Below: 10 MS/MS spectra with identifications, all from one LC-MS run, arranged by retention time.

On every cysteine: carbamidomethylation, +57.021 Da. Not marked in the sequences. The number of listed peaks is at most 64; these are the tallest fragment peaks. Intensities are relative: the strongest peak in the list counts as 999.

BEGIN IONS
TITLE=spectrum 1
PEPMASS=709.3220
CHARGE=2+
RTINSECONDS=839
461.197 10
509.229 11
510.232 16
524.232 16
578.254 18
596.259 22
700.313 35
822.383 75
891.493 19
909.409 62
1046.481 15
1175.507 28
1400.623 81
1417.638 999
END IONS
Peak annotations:
mz,ion
822.383,y6
909.409,y7
1175.507,y9
509.229,b4
596.259,b5
578.254,b5-H2O
700.313,p-H2O++
1417.638,p
Candidate: LEEHSPYWNSR - strong
Explained intensity: 89%

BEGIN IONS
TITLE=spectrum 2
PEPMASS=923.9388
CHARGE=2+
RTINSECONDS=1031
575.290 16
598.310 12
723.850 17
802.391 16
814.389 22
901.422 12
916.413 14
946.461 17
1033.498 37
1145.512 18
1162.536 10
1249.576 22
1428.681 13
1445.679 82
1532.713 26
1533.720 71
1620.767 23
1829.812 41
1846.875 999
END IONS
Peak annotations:
mz,ion
575.290,y5
946.461,y9
1033.498,y10
1162.536,y11
1249.576,y12
1445.679,y14
1532.713,y15
598.310,b6
814.389,b8
901.422,b9
1145.512,y11-NH3
1428.681,y14-NH3
1846.875,p
Candidate: NLSSPVSESGSNLSQGQR - strong
Explained intensity: 88%

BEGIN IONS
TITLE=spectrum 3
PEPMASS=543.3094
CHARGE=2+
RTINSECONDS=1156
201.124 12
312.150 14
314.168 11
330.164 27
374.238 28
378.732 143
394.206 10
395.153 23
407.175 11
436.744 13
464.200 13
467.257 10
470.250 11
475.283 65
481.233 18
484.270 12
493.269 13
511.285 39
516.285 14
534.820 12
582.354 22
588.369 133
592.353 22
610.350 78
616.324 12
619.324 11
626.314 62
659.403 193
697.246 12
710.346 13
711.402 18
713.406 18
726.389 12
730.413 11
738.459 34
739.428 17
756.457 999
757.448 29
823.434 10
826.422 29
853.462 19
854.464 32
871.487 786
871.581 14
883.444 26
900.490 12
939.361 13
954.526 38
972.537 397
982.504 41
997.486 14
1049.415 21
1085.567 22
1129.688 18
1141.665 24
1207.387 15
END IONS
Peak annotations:
mz,ion
374.238,y3
475.283,y4
588.369,y5
659.403,y6
756.457,y7
378.732,y7++
871.487,y8
972.537,y9
330.164,b3
739.428,y7-NH3
854.464,y8-NH3
954.526,y9-H2O
312.150,b3-H2O
511.285,internal PALTQ
610.350,internal PALTQV
Candidate: ITDPALTQVK - very strong
Explained intensity: 80%

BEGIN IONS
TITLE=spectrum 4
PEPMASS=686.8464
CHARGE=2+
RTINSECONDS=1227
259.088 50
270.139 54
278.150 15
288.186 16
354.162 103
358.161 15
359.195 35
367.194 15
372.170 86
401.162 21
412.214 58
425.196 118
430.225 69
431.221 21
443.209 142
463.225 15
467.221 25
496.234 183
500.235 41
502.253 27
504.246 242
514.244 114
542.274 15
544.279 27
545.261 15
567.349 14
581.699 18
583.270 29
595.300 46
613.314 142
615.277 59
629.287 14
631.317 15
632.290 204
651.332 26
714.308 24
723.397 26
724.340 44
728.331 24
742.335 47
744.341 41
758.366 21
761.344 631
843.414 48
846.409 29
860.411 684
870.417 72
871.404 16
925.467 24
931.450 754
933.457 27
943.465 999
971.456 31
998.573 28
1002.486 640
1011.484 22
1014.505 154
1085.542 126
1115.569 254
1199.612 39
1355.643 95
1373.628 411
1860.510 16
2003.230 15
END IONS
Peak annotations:
mz,ion
545.261,y5
632.290,y6
846.409,y8
943.465,y9
1014.505,y10
1085.542,y11
359.195,b4
430.225,b5
728.331,y7-NH3
925.467,y9-H2O
463.225,y9-H2O++
270.139,b3-H2O
412.214,b5-H2O
723.397,b8-H2O
Candidate: SSLAAPTISGPDEK - strong
Explained intensity: 25%
Likely also present: EEIAAVEQPEMK (2+, m/z 687.33): y2 278.150, b4 443.209, y4 504.246, b6 613.314, y6 761.344, y7 860.411, b8 870.417, y8 931.450, y9 1002.486, y10 1115.569

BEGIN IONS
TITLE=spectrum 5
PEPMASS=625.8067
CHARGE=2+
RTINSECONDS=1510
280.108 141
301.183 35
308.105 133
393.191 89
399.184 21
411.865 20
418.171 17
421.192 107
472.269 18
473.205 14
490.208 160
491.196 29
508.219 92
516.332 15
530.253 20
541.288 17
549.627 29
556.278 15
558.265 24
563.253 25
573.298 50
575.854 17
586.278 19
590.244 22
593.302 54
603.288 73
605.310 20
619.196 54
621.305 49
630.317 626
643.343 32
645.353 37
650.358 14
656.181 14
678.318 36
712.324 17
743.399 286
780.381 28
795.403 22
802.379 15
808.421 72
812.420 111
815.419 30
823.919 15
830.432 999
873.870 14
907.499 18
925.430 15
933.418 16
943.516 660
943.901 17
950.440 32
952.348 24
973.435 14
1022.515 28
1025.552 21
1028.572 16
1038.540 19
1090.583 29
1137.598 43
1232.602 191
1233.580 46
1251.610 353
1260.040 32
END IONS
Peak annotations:
mz,ion
301.183,y3
573.298,y6
630.317,y7
743.399,y8
830.432,y9
943.516,y10
472.269,y10++
1090.583,y11
308.105,b2
421.192,b3
508.219,b4
621.305,b5
678.318,b6
950.440,b9
556.278,y6-NH3
812.420,y9-H2O
490.208,b4-H2O
603.288,b5-H2O
933.418,b9-NH3
280.108,a2
393.191,a3
Candidate: CFISIGTGNPGK - very strong
Explained intensity: 71%

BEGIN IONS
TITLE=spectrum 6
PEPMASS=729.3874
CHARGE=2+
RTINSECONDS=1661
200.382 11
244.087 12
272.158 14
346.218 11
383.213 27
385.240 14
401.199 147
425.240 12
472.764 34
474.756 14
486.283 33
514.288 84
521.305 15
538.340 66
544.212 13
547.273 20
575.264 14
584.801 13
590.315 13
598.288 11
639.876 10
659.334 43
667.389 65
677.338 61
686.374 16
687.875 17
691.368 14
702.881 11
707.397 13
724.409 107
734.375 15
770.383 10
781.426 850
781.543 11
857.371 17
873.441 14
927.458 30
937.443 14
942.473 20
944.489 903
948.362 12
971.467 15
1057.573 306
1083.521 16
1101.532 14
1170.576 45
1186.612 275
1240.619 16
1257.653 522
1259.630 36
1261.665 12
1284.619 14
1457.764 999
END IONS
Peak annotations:
mz,ion
538.340,y4
667.389,y5
724.409,y6
781.426,y7
944.489,y8
1057.573,y9
1186.612,y10
1257.653,y11
272.158,b3
401.199,b4
514.288,b5
677.338,b6
734.375,b7
1170.576,b11
707.397,y6-NH3
927.458,y8-NH3
584.801,y10-H2O++
1240.619,y11-NH3
659.334,b6-H2O
1457.764,p
Candidate: SIAEIYGGEHLLR - very strong
Explained intensity: 90%

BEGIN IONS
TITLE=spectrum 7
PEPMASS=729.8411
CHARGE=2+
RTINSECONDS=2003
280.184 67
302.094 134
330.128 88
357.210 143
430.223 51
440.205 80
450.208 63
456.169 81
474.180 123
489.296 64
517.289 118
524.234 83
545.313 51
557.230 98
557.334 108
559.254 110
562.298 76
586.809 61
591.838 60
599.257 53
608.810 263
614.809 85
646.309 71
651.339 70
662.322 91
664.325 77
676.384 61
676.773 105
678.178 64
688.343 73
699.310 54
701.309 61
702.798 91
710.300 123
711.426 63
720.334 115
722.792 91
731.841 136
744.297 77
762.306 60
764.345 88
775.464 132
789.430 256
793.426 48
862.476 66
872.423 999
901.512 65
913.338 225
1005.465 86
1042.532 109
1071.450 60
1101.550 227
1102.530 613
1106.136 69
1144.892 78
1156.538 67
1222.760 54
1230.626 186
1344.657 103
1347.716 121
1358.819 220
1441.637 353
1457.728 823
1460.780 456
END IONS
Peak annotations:
mz,ion
872.423,y7
1042.532,y9
330.128,b3
474.180,b5
456.169,b5-H2O
Candidate: [Acetyl]-SAESGLPEGWEVR - strong
Explained intensity: 15%

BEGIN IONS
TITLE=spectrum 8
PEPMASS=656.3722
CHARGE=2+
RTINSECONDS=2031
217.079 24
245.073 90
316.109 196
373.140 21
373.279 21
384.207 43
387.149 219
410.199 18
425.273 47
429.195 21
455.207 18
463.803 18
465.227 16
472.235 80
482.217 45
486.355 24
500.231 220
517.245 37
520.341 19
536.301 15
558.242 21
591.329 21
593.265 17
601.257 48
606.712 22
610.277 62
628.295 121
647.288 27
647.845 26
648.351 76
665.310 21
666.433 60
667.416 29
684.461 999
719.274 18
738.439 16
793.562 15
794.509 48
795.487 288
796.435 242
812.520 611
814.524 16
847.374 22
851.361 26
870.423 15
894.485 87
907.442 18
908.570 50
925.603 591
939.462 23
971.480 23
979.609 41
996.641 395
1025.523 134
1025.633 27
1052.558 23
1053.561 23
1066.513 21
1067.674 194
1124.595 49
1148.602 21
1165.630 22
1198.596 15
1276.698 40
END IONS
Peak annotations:
mz,ion
373.279,y3
684.461,y6
812.520,y7
925.603,y8
996.641,y9
1067.674,y10
245.073,b2
316.109,b3
387.149,b4
500.231,b5
628.295,b6
939.462,b9
1052.558,b10
1165.630,b11
794.509,y7-H2O
795.487,y7-NH3
908.570,y8-NH3
979.609,y9-NH3
482.217,b5-H2O
610.277,b6-H2O
1148.602,b11-NH3
217.079,a2
472.235,a5
425.273,internal PTLL
1053.561,b10 isotope
Candidate: DEAALQPTLLIK - very strong
Explained intensity: 76%

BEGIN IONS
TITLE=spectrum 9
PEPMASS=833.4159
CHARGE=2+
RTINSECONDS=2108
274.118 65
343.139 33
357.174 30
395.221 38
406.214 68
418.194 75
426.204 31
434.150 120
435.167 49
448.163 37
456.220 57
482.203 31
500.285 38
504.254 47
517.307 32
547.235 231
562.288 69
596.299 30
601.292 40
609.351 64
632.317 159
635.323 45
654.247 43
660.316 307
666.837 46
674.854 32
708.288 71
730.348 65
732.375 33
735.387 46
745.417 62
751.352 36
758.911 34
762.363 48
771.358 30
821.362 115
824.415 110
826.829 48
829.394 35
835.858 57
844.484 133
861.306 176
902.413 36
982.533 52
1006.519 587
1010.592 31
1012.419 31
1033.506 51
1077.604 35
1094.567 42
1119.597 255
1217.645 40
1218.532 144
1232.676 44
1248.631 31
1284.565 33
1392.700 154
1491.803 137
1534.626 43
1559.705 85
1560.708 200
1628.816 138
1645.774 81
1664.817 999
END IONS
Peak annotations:
mz,ion
1006.519,y9
1119.597,y10
1232.676,y11
1392.700,y12
274.118,b2
434.150,b3
547.235,b4
660.316,b5
632.317,a5
824.415,p-H2O++
500.285,internal ICII
601.292,internal PQFEV
Candidate: CICIIPQFEVSTAK - strong
Explained intensity: 34%
Likely also present: SGTSDPYLVLTLGDAR (2+, m/z 832.92): b5 448.163, y7 745.417, b8 821.362, y8 844.484, b10 1033.506

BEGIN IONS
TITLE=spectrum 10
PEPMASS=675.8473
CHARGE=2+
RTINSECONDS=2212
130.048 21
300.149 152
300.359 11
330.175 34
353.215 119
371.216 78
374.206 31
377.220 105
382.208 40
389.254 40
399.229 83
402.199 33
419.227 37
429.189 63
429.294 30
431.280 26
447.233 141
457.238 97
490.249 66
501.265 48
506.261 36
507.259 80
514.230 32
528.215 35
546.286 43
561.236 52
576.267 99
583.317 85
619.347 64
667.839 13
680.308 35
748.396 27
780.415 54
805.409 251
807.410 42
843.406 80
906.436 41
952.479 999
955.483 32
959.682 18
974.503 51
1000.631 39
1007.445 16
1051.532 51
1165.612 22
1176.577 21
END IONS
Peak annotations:
mz,ion
377.220,y3
506.261,y4
619.347,y5
748.396,y6
805.409,y7
952.479,y8
1051.532,y9
399.229,b4
546.286,b5
Candidate: EGLVFGELEMVK - very strong
Explained intensity: 46%

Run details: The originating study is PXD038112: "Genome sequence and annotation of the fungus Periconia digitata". Sample source (organism): Periconia digitata. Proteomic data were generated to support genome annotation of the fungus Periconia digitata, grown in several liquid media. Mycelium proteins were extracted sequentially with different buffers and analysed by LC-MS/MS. Conditions of this sample: strain: Y3 (CNCM I-4278); material: mycelium. Digestion protease: trypsin. Instrument used: timsTOF Pro.